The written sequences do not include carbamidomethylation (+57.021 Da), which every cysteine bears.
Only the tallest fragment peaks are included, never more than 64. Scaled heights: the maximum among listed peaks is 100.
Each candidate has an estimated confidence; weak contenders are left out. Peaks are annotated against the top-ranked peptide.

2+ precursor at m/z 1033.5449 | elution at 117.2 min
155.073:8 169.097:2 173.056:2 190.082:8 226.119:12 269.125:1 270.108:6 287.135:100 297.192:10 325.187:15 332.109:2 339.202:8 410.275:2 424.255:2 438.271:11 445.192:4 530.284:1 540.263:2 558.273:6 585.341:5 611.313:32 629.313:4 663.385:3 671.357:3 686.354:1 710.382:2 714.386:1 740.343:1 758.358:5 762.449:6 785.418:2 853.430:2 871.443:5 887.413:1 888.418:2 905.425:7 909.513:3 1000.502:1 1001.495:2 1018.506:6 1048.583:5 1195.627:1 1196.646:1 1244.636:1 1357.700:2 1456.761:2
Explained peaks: 190.082 = y2 +GN; 287.135 = y3 +P; 611.313 = y7; 710.382 = y8 +V; 1048.583 = y11 +PQL; 445.192 = b4; 558.273 = b5 +L; 671.357 = b6 +L; 871.443 = b8 +AE; 1018.506 = b9 +F; 173.056 = y2-NH3; 269.125 = y3-H2O; 270.108 = y3-NH3; 540.263 = b5-H2O; 853.430 = b8-H2O; 1000.502 = b9-H2O; 530.284 = a5; 169.097 = int. PA; 226.119 = int. PQ; 325.187 = int. VPAG; 332.109 = int. TDD; 339.202 = int. PQL; 438.271 = int. PQLV
Best candidate: ITDDLLAEFPQLVPAGVPGN (90%)
Molecular formula: C94H148N22O30
Calculated mass: 2065.0732 Da
Error: +1.0 ppm
Share of listed intensity explained: 77%
Species: Sordaria macrospora
Observed mass: 2065.075 Da
Order taken from the database: I1-D4, A7-E8, P10-L12, P14-V17, G19-N20

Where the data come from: Species sampled: Sordaria macrospora. Sample details: strain: R19027 (wild type); genotype: wild type; genome: PRJNA391581; material: mycelium; time: 7 days; medium: BMM liquid medium; method: trypsin digestion, pH 8. Peptides were generated by digestion with trypsin.